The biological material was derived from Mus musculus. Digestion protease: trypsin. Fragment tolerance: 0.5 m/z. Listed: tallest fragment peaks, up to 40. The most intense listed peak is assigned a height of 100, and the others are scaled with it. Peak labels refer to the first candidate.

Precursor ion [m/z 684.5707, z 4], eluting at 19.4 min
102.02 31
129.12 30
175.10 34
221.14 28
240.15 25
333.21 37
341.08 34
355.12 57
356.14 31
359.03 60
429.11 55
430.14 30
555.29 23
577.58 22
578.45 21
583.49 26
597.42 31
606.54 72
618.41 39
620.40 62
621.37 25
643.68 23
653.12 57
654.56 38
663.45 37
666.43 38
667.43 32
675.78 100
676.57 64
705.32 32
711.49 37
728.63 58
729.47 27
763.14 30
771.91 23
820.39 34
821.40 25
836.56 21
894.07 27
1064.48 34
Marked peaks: y3 +GEK 333.21, y6 +DQE 705.32, y7 +D 820.39, y9 +DE 1064.48, y10²⁺ +E 597.42, b5 583.49, b6 +K 711.49, b14²⁺ 728.63, b15²⁺ +S 771.91, b16²⁺ +E 836.56, b17²⁺ +D 894.07, b12-H2O²⁺ 618.41, b15-H2O²⁺ 763.14, a1 or y1-H2O 129.12
Call: RKNLAKPGVTSTSDSEDEDDQEGEK [highly likely, 90%]
PTMs: none; Molecular formula: C109H179N33O49; Monoisotopic mass: 2734.2529 Da; Mass error: +0.3 ppm; Explained intensity: 30%; Source protein: PC4 and SFRS1-interacting protein (Psip1, Q99JF8); Protein's organism: Mus musculus; Residues the ladder does not order: R1-A5, P7-D14, D20-E22, G23-K25